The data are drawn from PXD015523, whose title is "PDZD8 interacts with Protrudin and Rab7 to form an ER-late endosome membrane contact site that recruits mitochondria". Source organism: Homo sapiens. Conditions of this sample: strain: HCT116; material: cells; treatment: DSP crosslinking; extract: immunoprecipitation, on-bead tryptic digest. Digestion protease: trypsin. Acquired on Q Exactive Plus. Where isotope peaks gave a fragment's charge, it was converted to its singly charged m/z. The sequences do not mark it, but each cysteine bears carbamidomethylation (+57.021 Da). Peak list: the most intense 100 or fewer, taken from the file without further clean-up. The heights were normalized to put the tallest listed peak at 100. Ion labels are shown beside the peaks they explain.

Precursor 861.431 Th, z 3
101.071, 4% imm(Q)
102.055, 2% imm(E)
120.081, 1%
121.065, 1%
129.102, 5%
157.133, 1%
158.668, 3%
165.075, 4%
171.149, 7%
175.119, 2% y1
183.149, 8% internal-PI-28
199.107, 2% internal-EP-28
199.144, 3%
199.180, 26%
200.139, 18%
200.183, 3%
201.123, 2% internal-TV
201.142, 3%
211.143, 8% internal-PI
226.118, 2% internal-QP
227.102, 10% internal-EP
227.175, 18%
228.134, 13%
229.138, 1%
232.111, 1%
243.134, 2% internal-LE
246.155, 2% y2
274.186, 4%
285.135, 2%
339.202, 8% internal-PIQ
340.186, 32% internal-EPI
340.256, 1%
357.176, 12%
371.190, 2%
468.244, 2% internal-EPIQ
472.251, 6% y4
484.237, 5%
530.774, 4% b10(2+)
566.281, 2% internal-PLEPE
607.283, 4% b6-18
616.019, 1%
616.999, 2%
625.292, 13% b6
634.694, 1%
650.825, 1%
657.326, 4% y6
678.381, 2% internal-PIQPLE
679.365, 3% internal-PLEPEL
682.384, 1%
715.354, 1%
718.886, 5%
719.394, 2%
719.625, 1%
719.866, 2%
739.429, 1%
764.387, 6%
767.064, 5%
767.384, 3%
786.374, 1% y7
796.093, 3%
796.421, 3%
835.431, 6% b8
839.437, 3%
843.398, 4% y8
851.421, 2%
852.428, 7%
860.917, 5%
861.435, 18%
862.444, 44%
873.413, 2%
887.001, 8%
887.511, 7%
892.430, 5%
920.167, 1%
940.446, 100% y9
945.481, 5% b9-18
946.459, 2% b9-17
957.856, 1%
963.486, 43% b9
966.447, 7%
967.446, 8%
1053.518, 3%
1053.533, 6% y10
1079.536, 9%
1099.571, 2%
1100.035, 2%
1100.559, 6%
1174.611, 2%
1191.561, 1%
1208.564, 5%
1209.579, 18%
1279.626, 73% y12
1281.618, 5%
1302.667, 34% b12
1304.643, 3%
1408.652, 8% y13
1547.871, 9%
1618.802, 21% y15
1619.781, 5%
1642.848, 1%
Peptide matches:
- GHTVTEPIQPLEPELPGEGQPEAR at M+1: 0.90
Chemical formula: C112H177N31O39
Monoisotopic mass: 2580.2820 Da
Matched intensity: 54%
Source protein: DNA-directed RNA polymerase I subunit RPA34 (POLR1G, O15446)
Protein positions: 431-454
Protein's organism: Homo sapiens
Precursor neutral mass: 2581.271 Da (M+1 peak)